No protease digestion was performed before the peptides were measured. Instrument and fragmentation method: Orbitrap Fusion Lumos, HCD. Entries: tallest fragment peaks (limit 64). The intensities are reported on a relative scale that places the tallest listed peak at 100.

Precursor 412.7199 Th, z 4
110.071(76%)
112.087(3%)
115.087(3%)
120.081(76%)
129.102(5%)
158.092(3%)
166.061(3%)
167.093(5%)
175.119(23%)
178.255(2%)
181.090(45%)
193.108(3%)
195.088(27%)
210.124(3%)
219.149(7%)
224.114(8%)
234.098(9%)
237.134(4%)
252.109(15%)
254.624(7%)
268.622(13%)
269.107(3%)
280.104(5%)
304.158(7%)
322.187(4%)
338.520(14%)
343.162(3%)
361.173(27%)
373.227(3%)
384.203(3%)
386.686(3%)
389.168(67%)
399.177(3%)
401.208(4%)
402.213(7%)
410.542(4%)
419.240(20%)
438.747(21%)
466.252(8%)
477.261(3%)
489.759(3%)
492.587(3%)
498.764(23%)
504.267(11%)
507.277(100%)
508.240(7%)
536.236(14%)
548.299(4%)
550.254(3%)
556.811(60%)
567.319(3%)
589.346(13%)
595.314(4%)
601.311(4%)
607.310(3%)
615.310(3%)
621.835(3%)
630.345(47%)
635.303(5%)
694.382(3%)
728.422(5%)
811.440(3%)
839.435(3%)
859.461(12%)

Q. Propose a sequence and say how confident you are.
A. HGGHFVHMRGLPFR, probability 90%

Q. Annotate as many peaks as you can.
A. 110.071 is imm H; 112.087 is imm R-NH3; 120.081 is imm F; 158.092 is y(1)-NH3; 167.093 is a(2); 175.119 is y(1); 195.088 is b(2); 210.124 is y(3)++; 224.114 is a(3); 234.098 is b(3)-H2O; 237.134 is internal VH; 252.109 is b(3); 268.622 is b(5)++; 269.107 is internal HM; 322.187 is y(2); 338.520 is y(8)+++; 361.173 is a(4); 373.227 is y(6)++; 384.203 is internal HFV; 386.686 is b(7)++; 389.168 is b(4); 399.177 is internal GGHF; 402.213 is y(3)-NH3; 410.542 is b(11)+++; 419.240 is y(3); 438.747 is y(7)++; 466.252 is y(11)+++; 498.764 is y(8)-NH3++; 504.267 is y(13)+++; 507.277 is y(8)++; 508.240 is a(5); 536.236 is b(5); 548.299 is y(9)-NH3++; 550.254 is b(10)-NH3++; 556.811 is y(9)++; 589.346 is y(5); 607.310 is a(6); 615.310 is b(11)++; 621.835 is y(10)-NH3++; 630.345 is y(10)++; 635.303 is b(6); 728.422 is y(6)-NH3; 859.461 is y(7)-NH3

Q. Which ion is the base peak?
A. The signal at m/z 507.277 corresponds to y(8)++, namely the last 8 residues (HMRGLPFR), charge 2+.

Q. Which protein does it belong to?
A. Heterogeneous nuclear ribonucleoprotein H3 (HNRNPH3, P31942), residues 192 to 205.

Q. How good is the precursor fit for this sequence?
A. Calculation gives m/z 412.7164, hence an error of +8.5 ppm.